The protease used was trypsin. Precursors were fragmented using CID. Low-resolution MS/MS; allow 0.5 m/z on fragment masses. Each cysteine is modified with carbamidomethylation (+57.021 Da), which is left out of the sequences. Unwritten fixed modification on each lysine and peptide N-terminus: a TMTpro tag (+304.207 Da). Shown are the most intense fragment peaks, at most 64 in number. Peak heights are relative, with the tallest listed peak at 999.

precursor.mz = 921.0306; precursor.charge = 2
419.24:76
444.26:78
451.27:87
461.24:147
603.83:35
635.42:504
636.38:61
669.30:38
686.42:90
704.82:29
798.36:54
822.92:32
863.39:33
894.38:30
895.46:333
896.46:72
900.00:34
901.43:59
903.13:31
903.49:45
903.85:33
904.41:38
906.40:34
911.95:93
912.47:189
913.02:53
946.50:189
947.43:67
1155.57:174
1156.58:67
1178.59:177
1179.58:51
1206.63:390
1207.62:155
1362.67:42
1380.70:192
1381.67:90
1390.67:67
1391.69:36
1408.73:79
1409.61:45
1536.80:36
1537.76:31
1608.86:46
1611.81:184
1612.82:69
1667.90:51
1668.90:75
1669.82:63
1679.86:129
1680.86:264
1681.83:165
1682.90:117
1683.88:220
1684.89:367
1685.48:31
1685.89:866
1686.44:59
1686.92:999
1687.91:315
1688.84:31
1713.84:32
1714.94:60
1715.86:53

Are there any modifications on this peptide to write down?
None.

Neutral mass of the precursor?
1840.047 Da, which is the difference m/z − 1.00728 multiplied by 2.

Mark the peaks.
[(451.27, "y1"), (461.24, "b1"), (603.83, "b7(2+)"), (635.42, "y3"), (636.38, "y3+i"), (669.30, "b3-NH3"), (686.42, "b3"), (798.36, "y4"), (895.46, "y5"), (896.46, "y5+i"), (911.95, "precursor-H2O(2+)"), (946.50, "b5"), (947.43, "b5+i"), (1155.57, "y7"), (1156.58, "y7+i"), (1178.59, "a7"), (1206.63, "b7"), (1207.62, "b7+i"), (1380.70, "y9"), (1381.67, "y9+i"), (1390.67, "b9"), (1391.69, "b9+i")]

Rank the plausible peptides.
1) RPQPYPYPSK, probability 0.99

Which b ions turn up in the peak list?
b1, b3, b5, b7 and b9.

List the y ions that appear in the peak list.
y1, y3, y4, y5, y7 and y9.

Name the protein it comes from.
Thioredoxin-related transmembrane protein 1 (TMX1, Q9H3N1), residues 213 to 222.